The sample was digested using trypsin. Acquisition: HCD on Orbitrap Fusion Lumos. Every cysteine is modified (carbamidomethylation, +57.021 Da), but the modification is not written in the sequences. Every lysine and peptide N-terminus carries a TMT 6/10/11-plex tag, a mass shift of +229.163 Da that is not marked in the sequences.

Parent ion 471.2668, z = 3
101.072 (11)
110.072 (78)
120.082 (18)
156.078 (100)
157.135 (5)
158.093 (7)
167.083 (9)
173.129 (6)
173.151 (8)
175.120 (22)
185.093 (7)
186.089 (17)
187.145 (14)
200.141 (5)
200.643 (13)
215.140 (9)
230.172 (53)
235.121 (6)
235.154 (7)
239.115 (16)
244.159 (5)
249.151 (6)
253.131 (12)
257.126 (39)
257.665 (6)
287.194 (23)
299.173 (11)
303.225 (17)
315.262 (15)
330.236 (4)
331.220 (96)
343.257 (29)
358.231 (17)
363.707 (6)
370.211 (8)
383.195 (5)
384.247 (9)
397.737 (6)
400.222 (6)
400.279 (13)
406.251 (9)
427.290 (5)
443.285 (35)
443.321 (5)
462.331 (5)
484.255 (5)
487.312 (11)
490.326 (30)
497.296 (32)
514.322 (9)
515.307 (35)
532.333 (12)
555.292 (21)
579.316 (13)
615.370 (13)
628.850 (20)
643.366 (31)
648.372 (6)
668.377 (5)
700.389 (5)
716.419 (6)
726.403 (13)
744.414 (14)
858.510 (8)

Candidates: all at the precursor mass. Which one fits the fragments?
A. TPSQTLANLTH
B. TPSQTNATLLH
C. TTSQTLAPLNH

A, i.e. TPSQTLANLTH.

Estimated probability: 99%
Peak annotations: 156.078: y1, 331.220: b1, 110.072: immonium H, 230.172: cleaved tag, 257.126: y2, 515.307: b3, 497.296: b3-H2O, 643.366: b4, 555.292: y5, 303.225: a1, 186.089: internal AN, 239.115: y2-H2O, 744.414: b5, 187.145: internal TL-CO, 615.370: a4, 400.279: a2, 726.403: b5-H2O, 299.173: internal LAN, 101.072: immonium Q, 487.312: a3, 215.140: internal TL, 167.083: internal PS-H2O, 370.211: y3, 185.093: internal PS, 158.093: internal AN-CO, 400.222: internal TLAN, 716.419: a5, 484.255: y4, 668.377: y6